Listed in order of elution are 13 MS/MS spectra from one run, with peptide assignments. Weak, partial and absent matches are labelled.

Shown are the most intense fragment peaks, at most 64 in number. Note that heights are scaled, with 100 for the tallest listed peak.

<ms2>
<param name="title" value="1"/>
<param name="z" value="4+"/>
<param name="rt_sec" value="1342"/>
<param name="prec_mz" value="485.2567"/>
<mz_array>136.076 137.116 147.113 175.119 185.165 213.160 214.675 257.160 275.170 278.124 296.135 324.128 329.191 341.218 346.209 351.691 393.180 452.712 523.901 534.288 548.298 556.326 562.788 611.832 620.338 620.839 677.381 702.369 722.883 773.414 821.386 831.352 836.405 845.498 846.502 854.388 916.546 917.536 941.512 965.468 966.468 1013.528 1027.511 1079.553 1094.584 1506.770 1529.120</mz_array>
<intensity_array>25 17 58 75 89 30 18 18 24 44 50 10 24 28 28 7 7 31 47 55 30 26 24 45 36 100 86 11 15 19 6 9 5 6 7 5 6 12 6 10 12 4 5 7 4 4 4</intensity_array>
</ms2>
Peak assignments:
y1 147.11
y3 275.17
y4 346.21
y6 534.29
y8 702.37
y8^2 351.69
y14^2 722.88
y15^2 773.41
y16^3 548.30
b3 296.14
y3-H2O 257.16
y10-H2O 941.51
b3-H2O 278.12
Sequence: SAHPTESLRKEPASTAGAK
Certainty: 90%
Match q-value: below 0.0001; Source protein: Breast cancer type 1 susceptibility protein homolog (Brca1, P48754); Position in protein: 561-579; Neutral mass: 1936.998 Da

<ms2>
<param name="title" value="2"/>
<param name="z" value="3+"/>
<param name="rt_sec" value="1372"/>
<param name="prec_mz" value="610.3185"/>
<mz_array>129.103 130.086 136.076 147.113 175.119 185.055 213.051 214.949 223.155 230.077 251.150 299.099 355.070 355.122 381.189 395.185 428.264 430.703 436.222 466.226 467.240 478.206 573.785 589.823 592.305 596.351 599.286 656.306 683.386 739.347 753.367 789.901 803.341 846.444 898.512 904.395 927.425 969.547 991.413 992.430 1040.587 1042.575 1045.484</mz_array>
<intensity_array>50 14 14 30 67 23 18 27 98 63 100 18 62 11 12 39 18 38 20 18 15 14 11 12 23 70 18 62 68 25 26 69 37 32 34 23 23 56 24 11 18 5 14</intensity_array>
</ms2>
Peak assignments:
y1 175.12
y4 428.26
y6 596.35
y7 683.39
y9 898.51
y10 969.55
y11 1040.59
y16^2 789.90
y17^2 846.44
b2 251.15
b7^2 395.19
b8^2 430.70
b9^2 466.23
b11^2 573.79
a2 223.16
Sequence: HLAESNHAASKSPAPGVR
Certainty: 99%
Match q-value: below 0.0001; Source protein: Maternal embryonic leucine zipper kinase (Melk, Q61846); Position in protein: 388-405; Neutral mass: 1827.934 Da
Probably co-isolated: DNSTM(ox)GYM(ox)AAK (2+, m/z 610.75): y1 147.11, b2 230.08, y4 436.22, y5 599.29, y6 656.31, y7 803.34, y8 904.40

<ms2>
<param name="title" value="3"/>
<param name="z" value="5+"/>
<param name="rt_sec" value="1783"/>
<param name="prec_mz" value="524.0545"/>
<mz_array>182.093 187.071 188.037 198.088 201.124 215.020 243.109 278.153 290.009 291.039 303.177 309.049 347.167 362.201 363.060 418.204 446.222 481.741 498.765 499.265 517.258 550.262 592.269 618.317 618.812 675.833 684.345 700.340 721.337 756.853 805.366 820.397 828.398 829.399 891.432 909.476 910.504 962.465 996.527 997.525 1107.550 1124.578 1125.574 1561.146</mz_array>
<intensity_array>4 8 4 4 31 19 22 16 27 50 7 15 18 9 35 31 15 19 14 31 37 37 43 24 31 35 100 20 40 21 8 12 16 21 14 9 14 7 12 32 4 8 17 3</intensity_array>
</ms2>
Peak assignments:
y2 278.15
y7 820.40
y8 891.43
y8^2 446.22
y9 962.47
y9^2 481.74
y10^2 517.26
b13^2 721.34
b14^2 756.85
Sequence: KAEQQQREEAGGEAAAAAAERGEMK
Certainty: 90%
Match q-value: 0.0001; Source protein: AT-rich interactive domain-containing protein 1A (Arid1a, A2BH40); Position in protein: 25-49; Neutral mass: 2615.236 Da

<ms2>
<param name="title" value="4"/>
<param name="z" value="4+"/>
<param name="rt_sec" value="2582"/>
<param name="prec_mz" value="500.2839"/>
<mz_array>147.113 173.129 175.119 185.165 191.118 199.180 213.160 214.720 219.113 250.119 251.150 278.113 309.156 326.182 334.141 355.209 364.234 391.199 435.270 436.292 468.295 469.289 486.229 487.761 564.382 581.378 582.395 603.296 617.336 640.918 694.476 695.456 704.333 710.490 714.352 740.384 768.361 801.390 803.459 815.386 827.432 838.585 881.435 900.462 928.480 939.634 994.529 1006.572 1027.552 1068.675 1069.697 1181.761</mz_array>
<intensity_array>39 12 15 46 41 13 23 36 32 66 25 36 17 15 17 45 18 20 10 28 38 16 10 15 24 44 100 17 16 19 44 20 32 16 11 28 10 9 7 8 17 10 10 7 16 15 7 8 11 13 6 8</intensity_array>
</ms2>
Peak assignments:
y1 147.11
y3 355.21
y4 468.30
y5 581.38
b2 278.11
b3 391.20
b10^2 603.30
a2 250.12
int(ILH) 364.23
int(ILHA) 435.27
Sequence: NYLKERGDQTVLILHAK
Certainty: 90%
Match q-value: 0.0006; Source protein: Recombining binding protein suppressor of hairless (Rbpj, P31266); Position in protein: 64-80; Neutral mass: 1997.106 Da

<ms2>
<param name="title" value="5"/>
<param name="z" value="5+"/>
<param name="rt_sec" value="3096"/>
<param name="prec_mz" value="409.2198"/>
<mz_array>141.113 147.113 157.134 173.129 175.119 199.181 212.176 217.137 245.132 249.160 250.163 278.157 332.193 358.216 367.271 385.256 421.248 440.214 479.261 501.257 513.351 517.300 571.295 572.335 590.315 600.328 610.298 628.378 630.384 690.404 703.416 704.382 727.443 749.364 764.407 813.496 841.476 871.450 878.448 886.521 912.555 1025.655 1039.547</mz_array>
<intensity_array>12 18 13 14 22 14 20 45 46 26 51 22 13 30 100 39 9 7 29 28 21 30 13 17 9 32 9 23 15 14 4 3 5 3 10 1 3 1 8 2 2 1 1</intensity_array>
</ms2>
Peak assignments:
y1 175.12
y3 385.26
y4 513.35
y5 628.38
y6 727.44
y7^2 421.25
b2 245.13
b3 358.22
y9-NH3 1039.55
a2 217.14
Sequence: MILIQDGSQNTNVDKPLR
Certainty: 90%
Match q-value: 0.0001; Source protein: Far upstream element-binding protein 2 (Khsrp, Q3U0V1); Position in protein: 268-285; Neutral mass: 2041.063 Da
Probably co-isolated: AITHLNNNFMFGQK (4+, m/z 409.46): y1 147.11, y3 332.19, y4 479.26, y5 610.30, b7 764.41, b8 878.45

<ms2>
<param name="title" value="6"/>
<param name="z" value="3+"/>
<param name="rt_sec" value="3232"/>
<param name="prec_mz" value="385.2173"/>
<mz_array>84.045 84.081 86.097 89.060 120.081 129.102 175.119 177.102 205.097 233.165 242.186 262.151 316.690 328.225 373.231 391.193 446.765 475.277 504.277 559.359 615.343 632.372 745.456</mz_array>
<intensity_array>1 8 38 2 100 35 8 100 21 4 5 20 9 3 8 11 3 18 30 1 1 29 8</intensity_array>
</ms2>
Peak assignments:
y1 175.12
y2 262.15
y3 391.19
y4 504.28
y5 632.37
y5^2 316.69
y6 745.46
y6^2 373.23
y7^2 446.77
y8^2 475.28
b2 205.10
y5-NH3 615.34
a2 177.10
int(IK) 242.19
imm. E-H2O 84.05
imm. K-NH3 84.08
imm. L/I 86.10
imm. F 120.08
Sequence: GFGFIKLESR
Certainty: 99%
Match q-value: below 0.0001; Source protein: Splicing factor, proline- and glutamine-rich (Sfpq, Q8VIJ6); Position in protein: 325-334; Neutral mass: 1152.630 Da

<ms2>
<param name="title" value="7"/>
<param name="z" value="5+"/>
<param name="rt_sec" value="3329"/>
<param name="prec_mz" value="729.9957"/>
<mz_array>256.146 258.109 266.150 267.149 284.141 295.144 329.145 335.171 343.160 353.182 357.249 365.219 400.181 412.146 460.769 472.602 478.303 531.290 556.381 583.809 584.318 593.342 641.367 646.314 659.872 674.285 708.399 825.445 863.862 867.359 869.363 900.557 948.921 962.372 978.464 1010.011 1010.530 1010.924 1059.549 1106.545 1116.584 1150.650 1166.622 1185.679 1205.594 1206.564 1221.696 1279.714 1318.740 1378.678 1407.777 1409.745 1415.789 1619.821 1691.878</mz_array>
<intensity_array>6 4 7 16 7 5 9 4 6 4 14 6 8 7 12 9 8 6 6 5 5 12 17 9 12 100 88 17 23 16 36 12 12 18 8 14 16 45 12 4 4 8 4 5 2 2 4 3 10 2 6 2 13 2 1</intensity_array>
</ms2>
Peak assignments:
y3 357.25
y5 556.38
y9 900.56
y11 1150.65
y12 1221.70
y13 1318.74
y13^2 659.87
y14 1415.79
y14^2 708.40
y14^3 472.60
b10-H2O 1059.55
int(PPA) 266.15
int(AQE) 329.15
int(PPAS) 353.18
int(AQEA) 400.18
Sequence: VLAQEAPDPREKENTPTILQPPASYSGTVAKPLK
Certainty: 60%
Competing matches: something unlisted [40%]
Neutral mass: 3644.942 Da

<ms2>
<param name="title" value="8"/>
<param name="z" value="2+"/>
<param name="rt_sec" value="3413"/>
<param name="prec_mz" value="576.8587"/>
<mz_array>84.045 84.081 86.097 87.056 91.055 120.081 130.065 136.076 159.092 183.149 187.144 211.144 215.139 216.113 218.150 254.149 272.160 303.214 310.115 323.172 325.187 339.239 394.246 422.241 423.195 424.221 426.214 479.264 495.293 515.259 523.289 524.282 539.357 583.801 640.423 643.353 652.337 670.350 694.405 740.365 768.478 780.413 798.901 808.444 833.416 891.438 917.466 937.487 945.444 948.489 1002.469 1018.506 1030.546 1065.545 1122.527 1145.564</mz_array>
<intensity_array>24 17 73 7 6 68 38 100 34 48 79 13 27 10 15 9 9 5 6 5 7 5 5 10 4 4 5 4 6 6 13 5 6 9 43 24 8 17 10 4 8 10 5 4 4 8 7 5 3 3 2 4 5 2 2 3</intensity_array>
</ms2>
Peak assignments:
y6 640.42
y7 768.48
b3 272.16
b3-H2O 254.15
b5-H2O 495.29
imm. Q-NH3 84.05
imm. L/I 86.10
Sequence: LGTLQPGVVLR
Certainty: 90%
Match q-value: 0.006; Source protein: Putative ATP-dependent RNA helicase TDRD12 (Tdrd12, Q9CWU0); Position in protein: 368-378; Neutral mass: 1151.703 Da

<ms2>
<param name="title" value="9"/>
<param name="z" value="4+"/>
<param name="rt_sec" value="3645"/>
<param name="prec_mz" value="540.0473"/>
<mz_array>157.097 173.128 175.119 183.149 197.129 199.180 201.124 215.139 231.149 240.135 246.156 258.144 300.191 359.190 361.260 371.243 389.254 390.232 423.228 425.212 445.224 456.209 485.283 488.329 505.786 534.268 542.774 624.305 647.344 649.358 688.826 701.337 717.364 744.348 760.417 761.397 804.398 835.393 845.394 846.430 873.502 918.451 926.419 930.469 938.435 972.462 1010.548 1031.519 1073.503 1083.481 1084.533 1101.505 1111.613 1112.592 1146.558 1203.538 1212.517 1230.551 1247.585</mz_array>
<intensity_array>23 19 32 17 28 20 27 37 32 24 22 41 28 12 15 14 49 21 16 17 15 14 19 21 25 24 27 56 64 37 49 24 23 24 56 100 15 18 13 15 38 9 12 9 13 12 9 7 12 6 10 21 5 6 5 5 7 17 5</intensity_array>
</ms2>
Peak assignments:
y4 390.23
y8 760.42
y9 873.50
y10 1010.55
y10^2 505.79
y11 1111.61
y13^2 649.36
b4 534.27
b5 647.34
b6 761.40
b8-NH3 930.47
int(SVTH) 425.21
Sequence: VYRDLNVSVTHLIAGEVGSK
Certainty: 90%
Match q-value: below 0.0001; Source protein: DNA topoisomerase 2-binding protein 1 (Topbp1, Q6ZQF0); Position in protein: 135-154; Neutral mass: 2156.160 Da

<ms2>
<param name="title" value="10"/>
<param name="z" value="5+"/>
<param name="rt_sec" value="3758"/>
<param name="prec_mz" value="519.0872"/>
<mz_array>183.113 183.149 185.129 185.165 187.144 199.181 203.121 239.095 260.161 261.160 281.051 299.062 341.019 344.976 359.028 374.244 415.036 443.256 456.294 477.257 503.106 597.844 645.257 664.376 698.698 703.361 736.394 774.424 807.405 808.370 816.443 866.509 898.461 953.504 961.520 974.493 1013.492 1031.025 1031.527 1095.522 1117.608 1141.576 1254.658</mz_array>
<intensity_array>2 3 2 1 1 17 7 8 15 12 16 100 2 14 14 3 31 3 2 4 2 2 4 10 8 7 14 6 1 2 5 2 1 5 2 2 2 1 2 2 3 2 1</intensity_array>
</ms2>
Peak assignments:
y6 703.36
y7 816.44
y8 953.50
y8^2 477.26
y10^2 597.84
y17^3 698.70
y18^3 736.39
Sequence: SALIIEQRELEDKIHLGEEQLK
Certainty: 90%
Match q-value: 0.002; Source protein: Protein Shroom2 (Shroom2, A2ALU4); Position in protein: 1448-1469; Neutral mass: 2590.400 Da

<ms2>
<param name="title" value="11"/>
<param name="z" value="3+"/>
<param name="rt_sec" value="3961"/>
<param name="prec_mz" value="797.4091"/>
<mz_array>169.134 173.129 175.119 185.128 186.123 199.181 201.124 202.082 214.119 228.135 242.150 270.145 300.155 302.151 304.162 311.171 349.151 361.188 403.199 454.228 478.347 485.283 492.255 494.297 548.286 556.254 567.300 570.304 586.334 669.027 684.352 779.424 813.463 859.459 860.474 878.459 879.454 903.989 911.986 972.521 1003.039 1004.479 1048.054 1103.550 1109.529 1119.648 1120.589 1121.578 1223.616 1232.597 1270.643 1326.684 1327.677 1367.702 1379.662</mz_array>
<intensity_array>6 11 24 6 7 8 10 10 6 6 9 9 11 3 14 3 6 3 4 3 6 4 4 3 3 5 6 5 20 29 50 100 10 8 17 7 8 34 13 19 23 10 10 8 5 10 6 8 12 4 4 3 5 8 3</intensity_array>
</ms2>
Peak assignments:
y1 175.12
y14^2 860.47
y15^2 903.99
y16^2 972.52
y18^2 1103.55
b2 185.13
b3 300.16
Sequence: LADM(ox)HSTEISLQQRLEYIAR
Certainty: 90%
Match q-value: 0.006; Source protein: Nuclear pore complex protein Nup155 (Nup155, Q99P88); Position in protein: 1101-1120; Neutral mass: 2389.205 Da

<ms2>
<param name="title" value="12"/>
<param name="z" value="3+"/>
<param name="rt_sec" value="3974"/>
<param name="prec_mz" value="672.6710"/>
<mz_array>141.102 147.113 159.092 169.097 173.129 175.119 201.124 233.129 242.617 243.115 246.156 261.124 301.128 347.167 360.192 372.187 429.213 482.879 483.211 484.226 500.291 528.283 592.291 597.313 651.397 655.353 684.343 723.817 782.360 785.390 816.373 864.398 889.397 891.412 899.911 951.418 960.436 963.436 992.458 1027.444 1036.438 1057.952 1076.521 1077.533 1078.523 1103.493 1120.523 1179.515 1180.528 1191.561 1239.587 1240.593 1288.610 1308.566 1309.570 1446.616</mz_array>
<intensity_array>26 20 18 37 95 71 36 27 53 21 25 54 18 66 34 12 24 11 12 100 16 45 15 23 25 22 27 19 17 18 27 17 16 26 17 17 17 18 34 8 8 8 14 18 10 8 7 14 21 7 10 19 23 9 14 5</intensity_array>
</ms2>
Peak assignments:
y1 147.11
y4 592.29
y7 891.41
y8 992.46
y9 1120.52
y10 1191.56
y11 1288.61
b2 201.12
y2-NH3 261.12
y9-NH3 1103.49
a2 173.13
int(PYV) 360.19
int(PAPY) 429.21
int(PAPYV) 528.28
imm. W 159.09
Sequence: SLPAPYVPAQTGNQWQMK
Certainty: 90%
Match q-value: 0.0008; Source protein: Doublesex- and mab-3-related transcription factor 1 (Dmrt1, Q9QZ59); Position in protein: 257-274; Neutral mass: 2014.991 Da

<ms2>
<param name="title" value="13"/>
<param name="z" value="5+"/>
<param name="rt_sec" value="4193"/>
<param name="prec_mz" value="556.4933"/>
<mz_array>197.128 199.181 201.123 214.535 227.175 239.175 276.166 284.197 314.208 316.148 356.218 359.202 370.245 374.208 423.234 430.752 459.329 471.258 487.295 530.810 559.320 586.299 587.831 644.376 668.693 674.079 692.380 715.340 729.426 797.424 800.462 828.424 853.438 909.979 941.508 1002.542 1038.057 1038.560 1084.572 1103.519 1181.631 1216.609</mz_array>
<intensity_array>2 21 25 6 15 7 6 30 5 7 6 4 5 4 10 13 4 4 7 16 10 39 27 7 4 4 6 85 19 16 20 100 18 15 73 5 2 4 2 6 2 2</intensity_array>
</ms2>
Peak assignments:
y6^2 374.21
y7^2 430.75
y8^2 487.30
y9^2 530.81
y10^2 587.83
y11^2 644.38
y15^2 853.44
y16^2 909.98
y18^2 1002.54
y18^3 668.69
y19^2 1038.06
y19^3 692.38
y22^3 797.42
int(SLI) 314.21
int(ISD) 316.15
int(LAGK) 370.25
y19^2 13C 1038.56
Sequence: GMSISDLAGKLSTDDLNSLIAHAHRR
Certainty: 90%
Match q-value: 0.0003; Source protein: MICOS complex subunit Mic60 (Immt, Q8CAQ8); Position in protein: 385-410; Neutral mass: 2777.430 Da
Probably co-isolated: AVILEYFTR (2+, m/z 556.31): y2 276.17, b3 284.20, y3 423.23, y4 586.30, y5 715.34, y6 828.42, y7 941.51

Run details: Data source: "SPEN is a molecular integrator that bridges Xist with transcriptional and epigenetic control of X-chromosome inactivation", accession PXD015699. Taxonomy: Mus musculus. The sample: material: nuclear extract; extract: GFP-trap immunoprecipitate. Enzyme used for proteolysis: trypsin. Fragmentation was carried out by HCD, with Q Exactive HF-X as the instrument.